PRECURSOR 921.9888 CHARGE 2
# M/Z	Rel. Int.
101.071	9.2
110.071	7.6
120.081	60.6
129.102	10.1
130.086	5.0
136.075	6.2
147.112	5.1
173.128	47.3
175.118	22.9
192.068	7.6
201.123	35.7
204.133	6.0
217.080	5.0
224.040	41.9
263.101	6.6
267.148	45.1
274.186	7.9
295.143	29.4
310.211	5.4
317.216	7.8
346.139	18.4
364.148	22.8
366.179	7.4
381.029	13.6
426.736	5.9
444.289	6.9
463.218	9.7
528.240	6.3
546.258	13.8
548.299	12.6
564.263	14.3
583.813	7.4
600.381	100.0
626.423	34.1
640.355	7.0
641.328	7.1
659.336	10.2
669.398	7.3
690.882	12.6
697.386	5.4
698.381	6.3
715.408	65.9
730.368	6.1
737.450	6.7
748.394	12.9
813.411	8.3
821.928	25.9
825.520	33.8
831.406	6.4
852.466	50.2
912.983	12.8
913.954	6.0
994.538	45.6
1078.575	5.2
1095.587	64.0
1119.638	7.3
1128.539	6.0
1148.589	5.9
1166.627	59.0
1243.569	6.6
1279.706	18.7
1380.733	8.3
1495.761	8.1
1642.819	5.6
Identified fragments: H immonium (110.071); F immonium (120.081); a2 (173.128); y1 (175.118); b2 (201.123); internal DT (217.080); internal FD (263.101); y2 (274.186); internal FDT-H2O (346.139); internal FDT (364.148); y4 (444.289); b4 (463.218); b5-H2O (546.258); y11(2+) (548.299); b5 (564.263); y12(2+) (583.813); y6 (600.381); y13(2+) (640.355); b6-H2O (659.336); y14(2+) (690.882); y7-NH3 (698.381); y7 (715.408); b7-H2O (730.368); b7 (748.394); y16-NH3(2+) (813.411); y16(2+) (821.928); y8 (852.466); p-H2O(2+) (912.983); y10 (994.538); y11-NH3 (1078.575); y11 (1095.587); y12 (1166.627); y13 (1279.706); y14 (1380.733); y15 (1495.761)
Top candidate: TVFDTLATAAHN[Deamidated]GVAVVR
Conf.: firm, 99%
PTMs: deamidation on N12 | Formula: C81H131N23O26 | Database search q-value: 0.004 | Neutral mass: 1841.963 Da

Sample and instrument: Protein digestion was performed with trypsin. The spectra were recorded on Q Exactive HF.